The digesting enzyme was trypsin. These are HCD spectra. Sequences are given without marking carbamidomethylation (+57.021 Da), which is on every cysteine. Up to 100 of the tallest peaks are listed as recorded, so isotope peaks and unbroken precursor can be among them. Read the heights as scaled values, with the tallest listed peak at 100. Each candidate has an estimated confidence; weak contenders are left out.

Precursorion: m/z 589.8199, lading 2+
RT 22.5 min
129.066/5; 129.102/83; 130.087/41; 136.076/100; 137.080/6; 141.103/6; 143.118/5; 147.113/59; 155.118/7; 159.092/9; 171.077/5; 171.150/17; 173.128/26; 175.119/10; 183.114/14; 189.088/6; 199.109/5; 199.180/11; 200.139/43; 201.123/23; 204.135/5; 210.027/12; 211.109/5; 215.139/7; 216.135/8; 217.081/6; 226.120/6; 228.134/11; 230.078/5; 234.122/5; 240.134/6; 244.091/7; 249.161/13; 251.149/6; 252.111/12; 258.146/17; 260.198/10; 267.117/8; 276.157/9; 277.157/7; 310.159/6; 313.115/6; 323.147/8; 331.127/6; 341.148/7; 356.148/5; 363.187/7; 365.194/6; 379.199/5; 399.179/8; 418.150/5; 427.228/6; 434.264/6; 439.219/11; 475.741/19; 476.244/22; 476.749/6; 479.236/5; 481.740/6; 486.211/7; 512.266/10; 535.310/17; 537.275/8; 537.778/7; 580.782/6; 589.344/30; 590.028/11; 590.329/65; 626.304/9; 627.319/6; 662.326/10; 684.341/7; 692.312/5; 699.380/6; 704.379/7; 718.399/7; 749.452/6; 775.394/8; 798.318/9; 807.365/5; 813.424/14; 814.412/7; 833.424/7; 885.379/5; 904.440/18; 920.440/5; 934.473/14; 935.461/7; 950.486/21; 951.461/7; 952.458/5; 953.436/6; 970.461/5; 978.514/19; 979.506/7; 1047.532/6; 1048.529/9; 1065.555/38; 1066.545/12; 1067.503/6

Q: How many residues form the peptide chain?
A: Number of residues: 11.

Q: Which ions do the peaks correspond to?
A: 129.102 (y1-H2O) | 147.113 (y1) | 130.087 (y1-NH3) | 1065.555 (y10) | 173.128 (a2) | 201.123 (b2) | 978.514 (y9) | 535.310 (y5) | 183.114 (b2-H2O) | 260.198 (y2) | 1048.529 (y10-NH3) | 749.452 (y7) | 434.264 (y4) | 331.127 (internal-DNT) | 1047.532 (y10-H2O) | 313.115 (internal-DNT-H2O)

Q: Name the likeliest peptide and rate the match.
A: ISDNTITSSIK
Reliability: 99%